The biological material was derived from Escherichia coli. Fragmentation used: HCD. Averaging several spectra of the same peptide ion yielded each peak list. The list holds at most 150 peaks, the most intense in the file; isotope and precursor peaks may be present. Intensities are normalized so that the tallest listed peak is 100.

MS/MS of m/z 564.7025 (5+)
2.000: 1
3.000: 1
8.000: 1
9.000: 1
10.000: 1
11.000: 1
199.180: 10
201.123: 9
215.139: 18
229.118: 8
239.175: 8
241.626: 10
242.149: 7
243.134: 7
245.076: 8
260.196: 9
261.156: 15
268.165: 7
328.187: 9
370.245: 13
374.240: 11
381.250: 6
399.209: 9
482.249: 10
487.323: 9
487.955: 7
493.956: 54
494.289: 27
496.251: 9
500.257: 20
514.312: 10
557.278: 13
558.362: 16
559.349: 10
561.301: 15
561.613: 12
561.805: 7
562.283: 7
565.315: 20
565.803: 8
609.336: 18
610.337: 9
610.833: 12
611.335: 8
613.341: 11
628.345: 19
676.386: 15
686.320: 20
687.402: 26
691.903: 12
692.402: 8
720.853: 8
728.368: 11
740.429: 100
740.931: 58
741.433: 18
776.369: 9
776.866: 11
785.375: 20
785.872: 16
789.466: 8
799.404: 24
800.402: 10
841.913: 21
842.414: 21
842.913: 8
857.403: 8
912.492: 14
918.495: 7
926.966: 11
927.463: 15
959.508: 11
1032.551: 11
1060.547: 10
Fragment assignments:
mz,ion
242.15,b3
514.31,y5
561.30,precursor-NH3(5+)
561.61,y15(3+)
609.34,b8-H2O
610.34,b8-H2O isotope
720.85,y13(2+)
740.43,b9
741.43,b9 isotope
776.37,y14-H2O(2+)
776.87,y14-NH3(2+)
785.38,y14(2+)
785.87,y14(2+) isotope
841.91,y15(2+)
842.41,y15(2+) isotope
842.91,y15(2+) 2nd isotope
926.97,y17(2+)
927.46,y17(2+) isotope
959.51,y9
1060.55,y10
Candidates, best first:
  IGAAIGSGIGGLGLIEENHTSLMNGGPRK: 0.90
Elemental formula: C120H203N37O39S
Explained intensity: 35%
Protein: 3-oxoacyl-[acyl-carrier-protein] synthase 2 (fabF, P0AAI5)
Residues: 101-129